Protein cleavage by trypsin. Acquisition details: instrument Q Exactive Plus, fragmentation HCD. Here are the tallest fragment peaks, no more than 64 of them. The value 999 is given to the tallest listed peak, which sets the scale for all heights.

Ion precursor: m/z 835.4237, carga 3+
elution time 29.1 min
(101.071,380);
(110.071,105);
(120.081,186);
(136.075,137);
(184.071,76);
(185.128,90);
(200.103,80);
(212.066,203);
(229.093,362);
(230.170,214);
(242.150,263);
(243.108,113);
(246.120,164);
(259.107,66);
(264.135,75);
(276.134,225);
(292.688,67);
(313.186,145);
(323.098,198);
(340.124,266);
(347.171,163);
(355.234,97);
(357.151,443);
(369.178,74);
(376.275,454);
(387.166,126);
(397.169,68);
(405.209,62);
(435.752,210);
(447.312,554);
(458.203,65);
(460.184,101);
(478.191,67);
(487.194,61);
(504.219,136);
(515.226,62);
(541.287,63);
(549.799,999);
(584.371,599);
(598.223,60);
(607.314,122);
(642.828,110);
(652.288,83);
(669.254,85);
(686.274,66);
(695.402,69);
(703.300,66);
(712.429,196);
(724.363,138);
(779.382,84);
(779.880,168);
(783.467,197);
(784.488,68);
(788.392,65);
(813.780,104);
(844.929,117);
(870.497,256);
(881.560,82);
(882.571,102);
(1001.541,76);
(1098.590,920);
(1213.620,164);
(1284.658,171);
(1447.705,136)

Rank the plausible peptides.
NNQFQALLQYADPMSAQHAK(+229.16)
Confidence: high, 99%

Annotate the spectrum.
376.275  y1
447.312  y2
584.371  y3
292.688  y3++
712.429  y4
783.467  y5
870.497  y6
435.752  y6++
1001.541  y7
1098.590  y8
549.799  y8++
1213.620  y9
607.314  y9++
1284.658  y10
642.828  y10++
1447.705  y11
724.363  y11++
788.392  y12++
844.929  y13++
229.093  b2
357.151  b3
504.219  b4
695.402  y4-NH3
541.287  y8-NH3++
779.382  y12-H2O++
779.880  y12-NH3++
212.066  b2-NH3
340.124  b3-NH3
487.194  b4-NH3
185.128  internal AL
200.103  internal QA
242.150  internal LQ
243.108  internal NQ
276.134  internal QF
313.186  internal QAL
347.171  internal FQA
355.234  internal LLQ
405.209  internal LQY
478.191  internal QYAD
515.226  internal PMSAQ
652.288  internal PMSAQH
101.071  imm Q
110.071  imm H
120.081  imm F
136.075  imm Y
230.170  tag ion

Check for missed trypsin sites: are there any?
No missed cleavages.

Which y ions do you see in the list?
y1, y2, y3, y4, y5, y6, y7, y8, y9, y10, y11, y12 and y13.

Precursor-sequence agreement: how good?
Theoretical m/z 835.4233; mass error +0.5 ppm.

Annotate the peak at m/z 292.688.
The ion y3++ gives the peak at m/z 292.688; it corresponds to the last 3 residues (HAK), charge 2+.